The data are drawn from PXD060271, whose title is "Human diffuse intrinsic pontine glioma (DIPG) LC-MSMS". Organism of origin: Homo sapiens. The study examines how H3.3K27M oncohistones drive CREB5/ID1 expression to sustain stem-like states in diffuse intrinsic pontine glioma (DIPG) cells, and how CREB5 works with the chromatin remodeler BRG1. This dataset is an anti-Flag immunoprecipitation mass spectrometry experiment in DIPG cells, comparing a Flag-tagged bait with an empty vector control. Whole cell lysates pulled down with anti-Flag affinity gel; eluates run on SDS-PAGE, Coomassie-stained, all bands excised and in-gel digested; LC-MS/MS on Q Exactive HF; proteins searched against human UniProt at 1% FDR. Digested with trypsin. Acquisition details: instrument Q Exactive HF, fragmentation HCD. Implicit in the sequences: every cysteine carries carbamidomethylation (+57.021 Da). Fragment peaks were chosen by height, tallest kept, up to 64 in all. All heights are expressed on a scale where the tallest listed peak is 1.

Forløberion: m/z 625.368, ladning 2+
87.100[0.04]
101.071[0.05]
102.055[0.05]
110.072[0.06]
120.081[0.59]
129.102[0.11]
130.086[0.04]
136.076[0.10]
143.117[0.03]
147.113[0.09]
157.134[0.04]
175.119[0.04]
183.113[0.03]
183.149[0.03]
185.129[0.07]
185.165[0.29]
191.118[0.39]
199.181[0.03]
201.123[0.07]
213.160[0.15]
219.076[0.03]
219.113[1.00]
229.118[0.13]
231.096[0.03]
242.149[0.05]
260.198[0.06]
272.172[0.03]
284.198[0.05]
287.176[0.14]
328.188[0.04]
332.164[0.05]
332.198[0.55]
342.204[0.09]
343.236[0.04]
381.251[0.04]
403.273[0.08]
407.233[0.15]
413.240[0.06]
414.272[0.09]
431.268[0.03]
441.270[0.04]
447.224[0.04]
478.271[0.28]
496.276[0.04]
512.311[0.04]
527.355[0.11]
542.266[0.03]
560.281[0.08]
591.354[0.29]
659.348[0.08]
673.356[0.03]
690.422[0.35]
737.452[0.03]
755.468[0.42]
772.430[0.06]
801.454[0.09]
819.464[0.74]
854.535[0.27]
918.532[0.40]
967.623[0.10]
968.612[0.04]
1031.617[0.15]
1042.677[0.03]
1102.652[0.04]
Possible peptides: {"FALVEVIAM[Oxidation]IK": "99%"}
Chemical formula: C59H100N12O15S
Theoretical neutral mass: 1248.7152 Da
Explained intensity: 86%
Bond coverage: 10 of 10
Source protein: Cytoplasmic FMR1-interacting protein 1 (CYFIP1, Q7L576)
Residues: 449-459
Protein's organism: Homo sapiens
Neutral mass: 1248.721 Da
Marked peaks: imm E (102.055) | imm F (120.081) | y_1-H2O (129.102) | y_1-NH3 (130.086) | y_1 (147.113) | int(AL-CO) (157.134) | int(AL) (185.129) | int(LV-CO) (185.165) | a_2 (191.118) | int(VE-CO) (201.123) | int(LV) (213.160) | b_2 (219.113) | int(VE) (229.118) | y_2 (260.198) | int(ALV) (284.198) | int(VEV) (328.188) | int(IAM[Oxidation]) (332.164) | b_3 (332.198) | int(LVE) (342.204) | y_3-CH4SO (343.236) | a_4 (403.273) | y_3 (407.233) | int(ALVE) (413.240) | y_4-CH4SO (414.272) | b_4 (431.268) | int(LVEV) (441.270) | y_4 (478.271) | y_5-CH4SO (527.355) | y_5 (591.354) | y_6 (690.422) | y_7-CH4SO (755.468) | y_7-H2O (801.454) | y_7 (819.464) | y_8-CH4SO (854.535) | y_8 (918.532) | y_9-CH4SO (967.623) | y_9 (1031.617) | y_10 (1102.652)